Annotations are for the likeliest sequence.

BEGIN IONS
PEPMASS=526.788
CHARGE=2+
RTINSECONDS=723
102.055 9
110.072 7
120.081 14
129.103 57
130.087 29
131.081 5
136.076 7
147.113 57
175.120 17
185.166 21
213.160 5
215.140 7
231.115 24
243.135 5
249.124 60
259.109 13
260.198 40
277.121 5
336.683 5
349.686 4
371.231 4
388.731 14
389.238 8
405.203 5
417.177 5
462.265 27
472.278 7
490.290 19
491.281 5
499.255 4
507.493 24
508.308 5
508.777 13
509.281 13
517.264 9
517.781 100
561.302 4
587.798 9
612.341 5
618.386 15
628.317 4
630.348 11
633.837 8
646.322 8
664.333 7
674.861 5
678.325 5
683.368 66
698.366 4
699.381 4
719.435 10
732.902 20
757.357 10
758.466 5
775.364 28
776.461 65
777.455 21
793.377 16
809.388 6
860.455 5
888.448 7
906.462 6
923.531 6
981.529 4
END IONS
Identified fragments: a1 = 102.055, imm. F = 120.081, y1-H2O = 129.103, y1-NH3 = 130.087, y1 = 147.113, int. EI-CO = 215.140, int. EI = 243.135, a2 = 249.124, b2-H2O = 259.109, y2 = 260.198, b2 = 277.121, y3-H2O = 371.231, y7(2+) = 388.731, y3 = 389.238, b4-H2O = 417.177, y8(2+) = 462.265, y4-H2O = 472.278, y4 = 490.290, p-H2O(2+) = 517.781, y5 = 618.386, b6-H2O = 646.322, b6 = 664.333, y6 = 719.435, b7-H2O = 775.364, y7 = 776.461, b7 = 793.377, b8-H2O = 888.448, b8 = 906.462, y8 = 923.531
Leading candidate: EFGTKTEIK
How sure: 99%
Alternatives: none found
PTMs: none
Share of listed intensity explained: 64%
Backbone bonds with an ion: 8 of 8
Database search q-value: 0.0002
Protein: Aspartyl/glutamyl-tRNA(Asn/Gln) amidotransferase subunit B (gatB, A0A1M6ITQ7)
Residues: 210-218

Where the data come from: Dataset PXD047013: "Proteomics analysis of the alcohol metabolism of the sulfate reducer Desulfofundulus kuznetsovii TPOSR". Sample species: Desulfofundulus sp. TPOSR. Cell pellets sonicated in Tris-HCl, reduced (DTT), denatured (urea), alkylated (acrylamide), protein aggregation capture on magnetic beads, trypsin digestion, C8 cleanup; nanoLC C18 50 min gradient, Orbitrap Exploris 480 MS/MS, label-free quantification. Recorded for this sample: strain: TPOSR (DSM 110707); genome: GCF_011393055.1; material: cells; treatment: lactate (20 mM) as electron donor; time: mid-exponential phase. Digestion enzyme: trypsin. These are HCD spectra acquired on Orbitrap Exploris 480.